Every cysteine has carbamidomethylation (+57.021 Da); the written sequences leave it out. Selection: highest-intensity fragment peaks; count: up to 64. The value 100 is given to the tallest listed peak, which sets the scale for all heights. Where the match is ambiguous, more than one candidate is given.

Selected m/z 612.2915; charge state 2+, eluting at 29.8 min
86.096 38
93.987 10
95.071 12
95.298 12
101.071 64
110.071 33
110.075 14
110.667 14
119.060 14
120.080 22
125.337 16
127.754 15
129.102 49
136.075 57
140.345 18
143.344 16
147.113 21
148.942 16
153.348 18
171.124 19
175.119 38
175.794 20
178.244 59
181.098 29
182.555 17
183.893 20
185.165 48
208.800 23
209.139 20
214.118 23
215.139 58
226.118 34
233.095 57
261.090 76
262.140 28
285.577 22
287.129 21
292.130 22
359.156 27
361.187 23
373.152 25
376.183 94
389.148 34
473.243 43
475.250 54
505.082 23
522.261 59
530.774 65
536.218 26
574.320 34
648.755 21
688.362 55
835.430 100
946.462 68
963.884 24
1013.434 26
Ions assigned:
147.113: y(1) +K
262.140: y(2) +D
376.183: y(3) +N
475.250: y(4) +V
574.320: y(5) +V
688.362: y(6) +N
835.430: y(7) +F
261.090: b(2) +M(ox)P(ox)
389.148: b(3) +Q
536.218: b(4) +F
129.102: y(1)-H2O
359.156: y(3)-NH3
946.462: y(8)-NH3
473.243: y(8)-H2O^2
233.095: a(2)
361.187: internal-FNV
101.071: Imm-Q
120.080: Imm-F
Peptide matches: {"M(ox)P(ox)QFNVVNDK": "fairly high"}
Modifications: oxidation on M1 and oxidation on P2 | Calculated mass: 1222.5652 Da | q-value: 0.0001 | Observed mass: 1222.568 Da | Order taken from the database: M1-P2

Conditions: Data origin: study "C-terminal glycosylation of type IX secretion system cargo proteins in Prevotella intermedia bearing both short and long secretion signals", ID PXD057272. The sample was obtained from Prevotella intermedia ATCC 25611 = DSM 20706. Experimental condition: strain: ATCC 25611; medium: brain-heart infusion and tryptic soy broth with hemin, vitamin K and cysteine; time: 24 h growth. The digest was prepared with trypsin. The instrument in this experiment was Orbitrap Fusion Lumos.